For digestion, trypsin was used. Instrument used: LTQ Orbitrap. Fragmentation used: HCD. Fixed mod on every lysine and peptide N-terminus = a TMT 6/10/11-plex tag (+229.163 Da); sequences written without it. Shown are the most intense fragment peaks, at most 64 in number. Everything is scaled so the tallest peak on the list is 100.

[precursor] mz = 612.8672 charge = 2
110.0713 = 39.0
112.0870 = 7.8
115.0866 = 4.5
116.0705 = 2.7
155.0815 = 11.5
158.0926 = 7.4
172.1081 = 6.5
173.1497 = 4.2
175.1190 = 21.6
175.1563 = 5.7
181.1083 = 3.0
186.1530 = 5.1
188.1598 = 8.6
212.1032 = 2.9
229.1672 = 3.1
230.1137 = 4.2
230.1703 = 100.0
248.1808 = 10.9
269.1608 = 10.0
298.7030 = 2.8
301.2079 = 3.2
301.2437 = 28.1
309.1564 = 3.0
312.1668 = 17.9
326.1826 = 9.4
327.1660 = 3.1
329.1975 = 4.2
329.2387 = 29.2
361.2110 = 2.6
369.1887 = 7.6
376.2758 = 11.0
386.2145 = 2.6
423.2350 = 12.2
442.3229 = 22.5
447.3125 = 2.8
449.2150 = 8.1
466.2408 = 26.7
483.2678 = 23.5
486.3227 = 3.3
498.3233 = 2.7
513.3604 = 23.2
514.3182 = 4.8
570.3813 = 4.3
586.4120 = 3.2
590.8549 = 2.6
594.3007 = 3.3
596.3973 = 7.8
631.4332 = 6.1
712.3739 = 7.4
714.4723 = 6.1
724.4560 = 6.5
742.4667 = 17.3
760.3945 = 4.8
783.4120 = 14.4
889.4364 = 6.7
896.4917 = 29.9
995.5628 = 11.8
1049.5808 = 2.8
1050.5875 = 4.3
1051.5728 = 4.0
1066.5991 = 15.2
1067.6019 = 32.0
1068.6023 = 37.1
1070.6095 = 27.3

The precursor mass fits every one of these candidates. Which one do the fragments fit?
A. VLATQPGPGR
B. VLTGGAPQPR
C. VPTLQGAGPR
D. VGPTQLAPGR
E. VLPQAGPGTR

Candidate A: VLATQPGPGR.

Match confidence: 99%
Identified fragments:
m/z 175.1190: y1
m/z 386.2145: y4
m/z 483.2678: y5
m/z 712.3739: y7
m/z 783.4120: y8
m/z 896.4917: y9
m/z 329.2387: b1
m/z 442.3229: b2
m/z 513.3604: b3
m/z 742.4667: b5
m/z 158.0926: y1-NH3
m/z 312.1668: y3-NH3
m/z 369.1887: y4-NH3
m/z 466.2408: y5-NH3
m/z 594.3007: y6-NH3
m/z 596.3973: b4-H2O
m/z 724.4560: b5-H2O
m/z 301.2437: a1
m/z 714.4723: a5
m/z 212.1032: int(GPG)
m/z 309.1564: int(PGPG)
m/z 327.1660: int(TQP)
m/z 112.0870: Imm-R-NH3
m/z 230.1703: intact tag